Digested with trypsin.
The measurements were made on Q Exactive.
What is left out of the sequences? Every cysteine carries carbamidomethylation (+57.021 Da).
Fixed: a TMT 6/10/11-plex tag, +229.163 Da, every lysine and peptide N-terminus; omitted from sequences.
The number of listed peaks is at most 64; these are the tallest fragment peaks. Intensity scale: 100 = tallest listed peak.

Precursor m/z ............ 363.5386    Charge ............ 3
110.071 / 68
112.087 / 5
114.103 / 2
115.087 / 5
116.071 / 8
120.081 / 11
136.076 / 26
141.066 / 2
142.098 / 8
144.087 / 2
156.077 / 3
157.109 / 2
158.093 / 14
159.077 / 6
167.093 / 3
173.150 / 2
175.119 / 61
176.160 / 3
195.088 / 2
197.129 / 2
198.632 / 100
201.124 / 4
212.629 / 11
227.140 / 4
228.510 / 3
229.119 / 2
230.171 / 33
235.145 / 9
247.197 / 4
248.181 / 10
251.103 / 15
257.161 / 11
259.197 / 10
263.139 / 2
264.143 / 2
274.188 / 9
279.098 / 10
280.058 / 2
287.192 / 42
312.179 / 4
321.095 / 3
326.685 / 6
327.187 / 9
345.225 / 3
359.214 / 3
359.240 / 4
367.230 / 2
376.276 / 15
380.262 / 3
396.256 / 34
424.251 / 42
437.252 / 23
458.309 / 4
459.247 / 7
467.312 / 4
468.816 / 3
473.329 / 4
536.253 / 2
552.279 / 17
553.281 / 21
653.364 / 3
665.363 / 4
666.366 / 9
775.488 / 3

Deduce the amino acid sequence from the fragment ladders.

The precursor ion at m/z 363.5386 carries charge 3+, so its neutral mass is 1087.594 Da.

Start at 19.018 (water plus a proton) and follow the y series from the C-terminus:
y1 175.119: +156.101 = R
y2 274.188: +99.069 = V
y3 437.252: +163.064 = Y
y4 552.279: +115.027 = D
y5 665.363: +113.084 = L/I
From the final y ion to the full peptide (MH+): 423.24 = a mass that would fit G + H, after taking off the terminal +229.16

The b ladder begins at 1.007 (a proton) and is read from the N-terminus:
b1 287.192: +286.185 = G with the terminal +229.16
b2 424.251: +137.059 = H

The assignment is GHLDYVR, and calculation gives its mass as 1087.598 Da. These steps cannot tell L from I.

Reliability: confident
Annotated peaks:
175.119 → y1
274.188 → y2
437.252 → y3
552.279 → y4
665.363 → y5
287.192 → b1
424.251 → b2
212.629 → b2++
326.685 → b4++
157.109 → y1-H2O
158.093 → y1-NH3
257.161 → y2-NH3
259.197 → a1
396.256 → a2
201.124 → internal-LD-CO
229.119 → internal-LD
235.145 → internal-YV-CO
251.103 → internal-DY-CO
263.139 → internal-YV
279.098 → internal-DY
110.071 → imm. H
112.087 → imm. R-NH3
136.076 → imm. Y
230.171 → whole tag